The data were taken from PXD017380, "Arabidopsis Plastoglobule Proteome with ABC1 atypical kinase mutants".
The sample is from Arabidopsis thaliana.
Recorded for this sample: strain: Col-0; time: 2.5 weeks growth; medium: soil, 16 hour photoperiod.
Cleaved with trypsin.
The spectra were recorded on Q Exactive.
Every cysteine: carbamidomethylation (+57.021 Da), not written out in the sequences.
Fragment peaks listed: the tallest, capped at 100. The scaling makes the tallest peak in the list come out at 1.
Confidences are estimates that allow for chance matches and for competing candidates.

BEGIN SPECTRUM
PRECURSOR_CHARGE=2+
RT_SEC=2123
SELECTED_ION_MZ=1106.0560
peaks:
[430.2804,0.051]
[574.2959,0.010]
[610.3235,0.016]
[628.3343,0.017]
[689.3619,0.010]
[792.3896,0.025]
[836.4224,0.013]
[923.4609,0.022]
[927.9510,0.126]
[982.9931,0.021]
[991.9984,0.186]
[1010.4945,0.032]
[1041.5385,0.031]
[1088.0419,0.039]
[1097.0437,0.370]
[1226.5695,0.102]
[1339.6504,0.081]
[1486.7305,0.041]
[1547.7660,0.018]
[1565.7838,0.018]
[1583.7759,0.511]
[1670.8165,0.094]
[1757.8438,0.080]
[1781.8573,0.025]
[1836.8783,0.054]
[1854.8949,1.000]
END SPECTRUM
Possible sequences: {"EVKPSSPFLESSSFSGDAALR": 0.99}
Modified residues: none; Molecular formula: C97H151N25O34; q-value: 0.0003; Precursor neutral mass: 2210.097 Da; Order not shown by the fragments: E10-S11, S15-D17, A18-R21
Interpreted peaks: y4 = 430.2804; y7 = 689.3619; y8 = 836.4224; y9 = 923.4609; y10 = 1010.4945; y12 = 1226.5695; y13 = 1339.6504; y14 = 1486.7305; y15 = 1583.7759; y15²⁺ = 792.3896; y16 = 1670.8165; y17 = 1757.8438; y18 = 1854.8949; y18²⁺ = 927.9510; y19²⁺ = 991.9984; y20²⁺ = 1041.5385; b6 = 628.3343; y15-H2O = 1565.7838; y18-H2O = 1836.8783; y19-H2O²⁺ = 982.9931; b6-H2O = 610.3235; prec-H2O²⁺ = 1097.0437